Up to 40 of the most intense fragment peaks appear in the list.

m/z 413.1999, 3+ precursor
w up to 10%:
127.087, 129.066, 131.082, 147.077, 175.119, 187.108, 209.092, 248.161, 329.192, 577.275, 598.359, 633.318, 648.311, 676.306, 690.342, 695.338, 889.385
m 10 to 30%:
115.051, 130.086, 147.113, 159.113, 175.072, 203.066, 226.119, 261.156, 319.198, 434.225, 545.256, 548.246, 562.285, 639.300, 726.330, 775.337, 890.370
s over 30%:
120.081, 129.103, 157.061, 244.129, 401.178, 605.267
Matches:
#1 REDFGAQDATK (near certain)
Modified residues: none; Chemical formula: C51H80N16O20; Backbone bonds with an ion: 8 of 10; Source protein: GPI ethanolamine phosphate transferase 1 (PIGN, O95427); Protein positions: 163-173
Peak identities: 120.081 -> imm. F | 129.066 -> int(GA) | 129.103 -> y1-18 | 130.086 -> y1-17 | 147.113 -> y1 | 248.161 -> y2 | 319.198 -> y3 | 401.178 -> b3 | 434.225 -> y4 | 545.256 -> y5-17 | 548.246 -> b4 | 562.285 -> y5 | 577.275 -> a5 | 605.267 -> b5 | 633.318 -> y6 | 648.311 -> a6 | 676.306 -> b6 | 690.342 -> y7

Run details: Sample origin: Homo sapiens. The sample: strain: HEK293T; material: cells; method: Q Exactive, data-dependent MS/MS. The proteins were cleaved with trypsin. Ion dissociation was performed by HCD.